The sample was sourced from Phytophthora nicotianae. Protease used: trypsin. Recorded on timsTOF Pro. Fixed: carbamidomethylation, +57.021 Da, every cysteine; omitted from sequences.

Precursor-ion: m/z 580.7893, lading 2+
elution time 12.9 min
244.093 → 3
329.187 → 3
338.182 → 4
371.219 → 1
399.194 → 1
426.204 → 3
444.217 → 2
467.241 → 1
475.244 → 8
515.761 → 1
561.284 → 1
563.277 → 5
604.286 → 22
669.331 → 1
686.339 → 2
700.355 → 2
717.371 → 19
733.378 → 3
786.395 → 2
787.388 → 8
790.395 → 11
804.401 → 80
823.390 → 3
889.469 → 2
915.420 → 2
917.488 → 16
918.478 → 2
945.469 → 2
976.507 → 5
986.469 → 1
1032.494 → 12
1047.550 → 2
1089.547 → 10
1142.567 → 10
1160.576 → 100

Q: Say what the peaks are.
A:
  338.182 y2 +YR
  475.244 y3 +H
  604.286 y4 +E
  717.371 y5 +L
  804.401 y6 +S
  917.488 y7 +I
  1032.494 y8 +D
  1089.547 y9 +G
  244.093 b3 +AGD
  444.217 b5 +IS
  686.339 b7 +LE
  823.390 b8 +H
  986.469 b9 +Y
  700.355 y5-NH3
  786.395 y6-H2O
  787.388 y6-NH3
  426.204 b5-H2O
  1160.576 p

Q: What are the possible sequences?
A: AGDISLEHYR (high, 99%)

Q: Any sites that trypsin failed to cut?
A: No site was missed.